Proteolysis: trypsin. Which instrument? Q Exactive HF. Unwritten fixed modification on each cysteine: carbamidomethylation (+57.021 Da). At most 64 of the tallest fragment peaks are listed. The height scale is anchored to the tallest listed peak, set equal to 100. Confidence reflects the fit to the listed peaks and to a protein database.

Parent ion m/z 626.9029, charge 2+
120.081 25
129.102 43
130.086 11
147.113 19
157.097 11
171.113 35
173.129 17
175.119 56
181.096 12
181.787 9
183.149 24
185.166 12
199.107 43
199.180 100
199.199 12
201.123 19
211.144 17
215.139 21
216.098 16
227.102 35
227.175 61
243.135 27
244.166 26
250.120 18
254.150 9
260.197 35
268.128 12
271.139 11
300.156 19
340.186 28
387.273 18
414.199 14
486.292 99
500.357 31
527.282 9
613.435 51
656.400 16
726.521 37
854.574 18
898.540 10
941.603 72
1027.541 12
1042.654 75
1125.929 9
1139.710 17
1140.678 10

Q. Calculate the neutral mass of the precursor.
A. Computed: 1251.791 Da. Method: (m/z − 1.00728) × 2.

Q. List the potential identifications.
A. IPTSQLILLVR
Certainty: 0.99
Other candidates: none

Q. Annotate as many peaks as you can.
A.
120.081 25 n/a
129.102 43 n/a
130.086 11 n/a
147.113 19 n/a
157.097 11 n/a
171.113 35 n/a
173.129 17 n/a
175.119 56 y1+
181.096 12 n/a
181.787 9 n/a
183.149 24 a2+
185.166 12 n/a
199.107 43 n/a
199.180 100 n/a
199.199 12 n/a
201.123 19 n/a
211.144 17 b2+
215.139 21 n/a
216.098 16 n/a
227.102 35 n/a
227.175 61 n/a
243.135 27 n/a
244.166 26 n/a
250.120 18 n/a
254.150 9 n/a
260.197 35 n/a
268.128 12 n/a
271.139 11 n/a
300.156 19 n/a
340.186 28 n/a
387.273 18 y3+
414.199 14 int. PTSQ
486.292 99 n/a
500.357 31 y4+
527.282 9 b5+
613.435 51 y5+
656.400 16 n/a
726.521 37 y6+
854.574 18 y7+
898.540 10 n/a
941.603 72 y8+
1027.541 12 n/a
1042.654 75 y9+
1125.929 9 n/a
1139.710 17 y10+
1140.678 10 n/a

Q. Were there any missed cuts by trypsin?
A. None were missed.

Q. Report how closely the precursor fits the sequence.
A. Error -0.2 ppm vs. calculated m/z 626.9030.